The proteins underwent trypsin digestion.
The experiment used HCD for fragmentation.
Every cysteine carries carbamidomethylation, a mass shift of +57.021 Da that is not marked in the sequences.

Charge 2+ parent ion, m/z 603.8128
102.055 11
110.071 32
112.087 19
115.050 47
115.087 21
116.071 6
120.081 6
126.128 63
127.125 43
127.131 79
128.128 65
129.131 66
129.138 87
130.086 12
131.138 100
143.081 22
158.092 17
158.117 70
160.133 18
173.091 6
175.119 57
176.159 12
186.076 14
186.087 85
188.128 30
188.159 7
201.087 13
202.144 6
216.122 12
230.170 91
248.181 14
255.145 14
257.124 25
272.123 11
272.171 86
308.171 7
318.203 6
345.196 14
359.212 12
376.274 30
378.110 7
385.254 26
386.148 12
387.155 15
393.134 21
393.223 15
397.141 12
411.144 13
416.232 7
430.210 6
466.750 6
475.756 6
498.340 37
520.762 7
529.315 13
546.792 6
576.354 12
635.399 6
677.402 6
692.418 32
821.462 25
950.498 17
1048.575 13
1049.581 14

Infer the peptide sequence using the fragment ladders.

From precursor m/z 603.8128 and charge 2+, the neutral mass comes to 1205.611 Da.

Series: y; read from: C-terminus; start: water plus a proton (19.018):
y1 175.119: +156.101 = R
y2 272.171: +97.052 = P
y3 385.254: +113.083 = L/I
y4 498.340: +113.086 = L/I
y5 635.399: +137.059 = H
y6 692.418: +57.019 = G
y7 821.462: +129.044 = E
y8 950.498: +129.036 = E
End of the y ladder to MH+: 256.12 = a mass that would fit Q + Q

b series | from N-terminus | start H+ (1.007):
b ion 115.050: +114.043 = a mass that would fit N, or G + G
b ion 186.087: +71.037 = A
b ion 257.124: +71.037 = A

Sequence with mass gaps: [114.043]AAEEGHLLPR. Mass does not tell L from I, so L stands for either.

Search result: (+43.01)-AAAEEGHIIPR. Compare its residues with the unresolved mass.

(+43.01)-A accounts for the 114.043 gap (calc. 114.043).
The peptide's calculated mass is 1205.615 Da.

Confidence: very high, 99%
Fragment annotation: [(102.055, "Imm-E"), (110.071, "Imm-H"), (112.087, "Imm-R-NH3"), (115.050, "b(1)"), (158.092, "a(2)"), (175.119, "y(1)"), (186.087, "b(2)"), (255.145, "y(2)-NH3"), (257.124, "b(3)"), (272.123, "internal-AAE"), (272.171, "y(2)"), (308.171, "internal-GHI"), (318.203, "y(5) 2+"), (385.254, "y(3)"), (466.750, "y(8)-H2O 2+"), (475.756, "y(8) 2+"), (498.340, "y(4)"), (546.792, "y(10) 2+"), (635.399, "y(5)"), (692.418, "y(6)"), (821.462, "y(7)"), (950.498, "y(8)")]